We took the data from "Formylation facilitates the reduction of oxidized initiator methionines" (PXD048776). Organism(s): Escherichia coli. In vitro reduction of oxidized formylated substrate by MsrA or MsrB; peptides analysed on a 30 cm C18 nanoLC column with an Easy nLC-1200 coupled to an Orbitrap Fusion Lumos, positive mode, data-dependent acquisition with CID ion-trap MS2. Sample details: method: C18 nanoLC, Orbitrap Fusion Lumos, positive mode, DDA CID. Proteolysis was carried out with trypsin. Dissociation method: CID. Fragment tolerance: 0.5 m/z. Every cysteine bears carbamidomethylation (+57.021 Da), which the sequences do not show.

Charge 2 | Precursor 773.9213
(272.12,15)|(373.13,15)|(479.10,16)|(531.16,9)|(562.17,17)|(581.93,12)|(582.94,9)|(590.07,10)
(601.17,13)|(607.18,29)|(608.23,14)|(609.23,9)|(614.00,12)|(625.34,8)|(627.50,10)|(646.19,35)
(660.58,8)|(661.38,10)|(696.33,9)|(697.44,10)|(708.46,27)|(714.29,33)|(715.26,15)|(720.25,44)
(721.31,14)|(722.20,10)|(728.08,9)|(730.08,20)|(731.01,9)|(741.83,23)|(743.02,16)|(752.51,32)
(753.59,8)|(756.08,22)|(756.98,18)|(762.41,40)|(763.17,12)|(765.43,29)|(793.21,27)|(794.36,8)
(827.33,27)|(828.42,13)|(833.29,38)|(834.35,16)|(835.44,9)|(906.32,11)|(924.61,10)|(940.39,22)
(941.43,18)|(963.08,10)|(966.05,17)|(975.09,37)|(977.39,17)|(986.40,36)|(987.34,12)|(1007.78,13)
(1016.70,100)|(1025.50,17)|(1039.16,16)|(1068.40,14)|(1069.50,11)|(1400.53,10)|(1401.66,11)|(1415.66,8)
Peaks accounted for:
mz,ion
479.10,y4
607.18,y5 +Q
720.25,y6 +L
833.29,y7 +I
601.17,b5
714.29,b6 +I
827.33,b7 +I
940.39,b8 +L
1068.40,b9 +Q
1400.53,b12 +M[Oxidation]GQ
1415.66,y12-18
696.33,b6-18
608.23,y5 isotope
715.26,b6 isotope
721.31,y6 isotope
828.42,b7 isotope
834.35,y7 isotope
1069.50,b9 isotope
Sequence: LIMDQIILQM[Oxidation]GQK
Estimated probability: 99%
Alternatives: nothing close
Calculated mass: 1545.8259 Da
Share of listed intensity explained: 29%
Backbone bonds with an ion: 6 of 12
Source protein: Chaperone SurA (surA, P0ABZ8)
Species: Escherichia coli
Precursor neutral mass: 1545.828 Da
Residues whose order the peaks leave open: L1-Q5, M10-Q12